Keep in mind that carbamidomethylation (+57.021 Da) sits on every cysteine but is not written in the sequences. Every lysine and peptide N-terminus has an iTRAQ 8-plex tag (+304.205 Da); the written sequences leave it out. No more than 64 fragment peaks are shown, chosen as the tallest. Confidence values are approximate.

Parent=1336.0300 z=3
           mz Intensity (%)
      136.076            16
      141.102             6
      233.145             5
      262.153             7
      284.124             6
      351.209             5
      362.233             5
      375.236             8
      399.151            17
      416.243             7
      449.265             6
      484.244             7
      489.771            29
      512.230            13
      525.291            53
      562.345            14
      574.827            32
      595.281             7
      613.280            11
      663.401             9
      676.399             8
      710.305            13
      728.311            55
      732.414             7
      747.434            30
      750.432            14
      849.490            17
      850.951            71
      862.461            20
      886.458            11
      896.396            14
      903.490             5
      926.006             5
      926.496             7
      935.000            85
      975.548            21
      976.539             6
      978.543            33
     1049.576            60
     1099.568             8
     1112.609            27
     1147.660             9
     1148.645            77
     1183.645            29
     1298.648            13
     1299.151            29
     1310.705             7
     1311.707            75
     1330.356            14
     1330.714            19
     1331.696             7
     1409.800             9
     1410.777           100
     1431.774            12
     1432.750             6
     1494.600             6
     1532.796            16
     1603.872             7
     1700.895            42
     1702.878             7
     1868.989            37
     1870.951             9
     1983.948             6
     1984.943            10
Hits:
* GSITSVQ[Deamidated]AVYVPADDLTDPAPATTFAHLDATTVLSR, probability 99%
Modified residues: deamidation on Q7 | Molecular formula: C170[13C]7H281N44[15N]O60 | Calculated monoisotopic mass: 4005.0526 Da | Precursor error: +3.9 ppm | Bonds covered: 26 of 35 | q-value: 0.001 | Source protein: ATP synthase subunit beta (atpB, B7FS46) | Taxon: Phaeodactylum tricornutum | Measured neutral mass: 4005.068 Da | Residues the ladder does not order: P12-D15, L16-D18, P21-A22, T31-V33, S35-R36
Assignments: imm. Y at 136.076, y2 at 262.153, int PAD at 284.124, b1 at 362.233, y3 at 375.236, int PADD at 399.151, b2 at 449.265, b3 at 562.345, int PADDLT at 613.280, b4 at 663.401, y6 at 676.399, b5-H2O at 732.414, y7 at 747.434, b5 at 750.432, b6 at 849.490, y16(2+) at 850.951, y8 at 862.461, y17(2+) at 886.458, y18-H2O(2+) at 926.006, y18-NH3(2+) at 926.496, y18(2+) at 935.000, y9 at 975.548, b7 at 978.543, b8 at 1049.576, y21(2+) at 1099.568, y10 at 1112.609, b9 at 1148.645, y11 at 1183.645, y25(2+) at 1298.648, y25(2+)+i at 1299.151, b10 at 1311.707, precursor-NH3(3+) at 1330.356, y12 at 1330.714, b11 at 1410.777, y13 at 1431.774, y14 at 1532.796, y16 at 1700.895, y18 at 1868.989

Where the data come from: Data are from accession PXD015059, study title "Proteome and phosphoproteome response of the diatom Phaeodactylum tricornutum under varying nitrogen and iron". The sample was prepared from Phaeodactylum tricornutum. Proteolysis was carried out with trypsin. MS/MS acquired on LTQ Orbitrap Velos.